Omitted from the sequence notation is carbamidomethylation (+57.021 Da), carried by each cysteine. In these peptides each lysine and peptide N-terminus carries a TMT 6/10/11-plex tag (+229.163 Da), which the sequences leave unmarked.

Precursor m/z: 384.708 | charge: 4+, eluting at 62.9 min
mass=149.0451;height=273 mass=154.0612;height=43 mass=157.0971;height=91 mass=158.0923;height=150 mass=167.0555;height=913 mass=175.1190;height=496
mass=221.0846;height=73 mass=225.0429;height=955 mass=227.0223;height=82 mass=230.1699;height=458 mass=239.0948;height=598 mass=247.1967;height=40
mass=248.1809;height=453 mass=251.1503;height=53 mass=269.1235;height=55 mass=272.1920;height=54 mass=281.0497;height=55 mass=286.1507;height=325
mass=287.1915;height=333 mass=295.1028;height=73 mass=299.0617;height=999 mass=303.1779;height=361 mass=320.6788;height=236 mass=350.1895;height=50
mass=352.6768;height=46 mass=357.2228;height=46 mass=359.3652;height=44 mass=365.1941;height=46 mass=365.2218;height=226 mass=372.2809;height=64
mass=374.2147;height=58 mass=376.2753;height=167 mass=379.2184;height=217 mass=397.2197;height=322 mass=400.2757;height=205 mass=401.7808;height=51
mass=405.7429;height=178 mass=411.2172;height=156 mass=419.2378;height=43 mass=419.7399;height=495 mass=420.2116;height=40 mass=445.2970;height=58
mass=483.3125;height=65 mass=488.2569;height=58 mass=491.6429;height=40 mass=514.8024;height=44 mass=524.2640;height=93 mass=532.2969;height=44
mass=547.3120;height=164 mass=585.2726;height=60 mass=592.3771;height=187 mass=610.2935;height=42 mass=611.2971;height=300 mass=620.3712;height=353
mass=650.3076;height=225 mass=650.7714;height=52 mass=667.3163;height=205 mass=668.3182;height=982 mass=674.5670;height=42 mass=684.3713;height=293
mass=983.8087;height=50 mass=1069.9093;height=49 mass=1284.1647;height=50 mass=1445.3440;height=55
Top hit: GLM(ox)HHLNNAQR
Certainty: near certain, 99%
Elemental formula: C61[13C]4H107N22[15N]O18S
Calculated monoisotopic mass: 1534.7990 Da
Backbone bonds with an ion: 9 of 10
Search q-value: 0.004
Source protein: Isoform MEF2DA0 of Myocyte-specific enhancer factor 2D (MEF2D, Q14814-4)
Species: Homo sapiens
Fragment matches:
* 158.0923 = y1-NH3
* 175.1190 = y1
* 230.1699 = tag ion
* 286.1507 = y2-NH3
* 287.1915 = b1
* 303.1779 = y2
* 350.1895 = b7^3
* 365.1941 = int HLN
* 372.2809 = a2
* 374.2147 = y3
* 400.2757 = b2
* 411.2172 = b5^2
* 483.3125 = b3-CH4SO
* 488.2569 = y4
* 547.3120 = b3
* 585.2726 = y5-NH3
* 620.3712 = b4-CH4SO
* 684.3713 = b4

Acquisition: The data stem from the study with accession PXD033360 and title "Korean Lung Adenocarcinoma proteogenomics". Species of origin: Homo sapiens. Sample conditions: material: lung tissue; clinical group: never-smoker lung adenocarcinoma without EGFR or ALK alteration; extract: tryptic peptides, high-pH reversed-phase fraction, global proteome; fraction: 20. The sample was digested using trypsin. The peptide ions were fragmented by HCD; the mass spectrometer was Q Exactive.